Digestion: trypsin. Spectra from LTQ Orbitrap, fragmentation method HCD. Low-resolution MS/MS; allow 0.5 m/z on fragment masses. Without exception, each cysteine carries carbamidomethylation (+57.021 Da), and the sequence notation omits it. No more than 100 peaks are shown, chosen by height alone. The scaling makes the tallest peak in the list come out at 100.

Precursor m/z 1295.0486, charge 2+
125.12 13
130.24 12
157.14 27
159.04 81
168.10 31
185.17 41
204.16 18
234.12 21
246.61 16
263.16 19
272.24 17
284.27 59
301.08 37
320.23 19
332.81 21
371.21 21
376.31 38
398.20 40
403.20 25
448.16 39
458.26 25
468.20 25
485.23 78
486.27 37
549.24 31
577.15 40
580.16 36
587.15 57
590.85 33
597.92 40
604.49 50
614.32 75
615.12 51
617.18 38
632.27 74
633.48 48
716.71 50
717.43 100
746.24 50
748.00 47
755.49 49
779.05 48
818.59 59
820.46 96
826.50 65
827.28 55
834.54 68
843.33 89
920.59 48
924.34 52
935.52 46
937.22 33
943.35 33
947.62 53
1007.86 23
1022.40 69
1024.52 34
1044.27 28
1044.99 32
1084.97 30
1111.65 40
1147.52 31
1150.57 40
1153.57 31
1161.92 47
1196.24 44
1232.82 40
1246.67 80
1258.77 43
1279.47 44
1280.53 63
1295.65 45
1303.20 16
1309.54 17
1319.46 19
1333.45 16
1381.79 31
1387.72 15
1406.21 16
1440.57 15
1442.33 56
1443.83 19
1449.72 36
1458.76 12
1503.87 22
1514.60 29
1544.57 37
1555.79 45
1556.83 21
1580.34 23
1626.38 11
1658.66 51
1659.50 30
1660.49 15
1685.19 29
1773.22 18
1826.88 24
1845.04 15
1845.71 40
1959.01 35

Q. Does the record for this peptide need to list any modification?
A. No modification to report.

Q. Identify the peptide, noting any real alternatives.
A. SPWNFLGEDTYEQSDEDQDSVK - 0.99

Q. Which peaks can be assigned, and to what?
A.
157.14	a(2)
159.04	immonium W
185.17	b(2)
371.21	b(3)
448.16	y(4)
468.20	b(4)-NH3
485.23	b(4)
614.32	b(5)-H2O
632.27	b(5)
820.46	y(7)
935.52	y(8)
1022.40	y(9)
1147.52	b(10)
1150.57	y(10)
1279.47	y(11)
1658.66	y(14)
1659.50	y(14) isotope

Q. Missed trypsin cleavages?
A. No site was missed.

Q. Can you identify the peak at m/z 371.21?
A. m/z 371.21, ion b(3), the first 3 residues (SPW), charge 1+.

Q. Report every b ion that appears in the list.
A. b2, b3, b4, b5 and b10.

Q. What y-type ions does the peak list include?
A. y4, y7, y8, y9, y10, y11 and y14.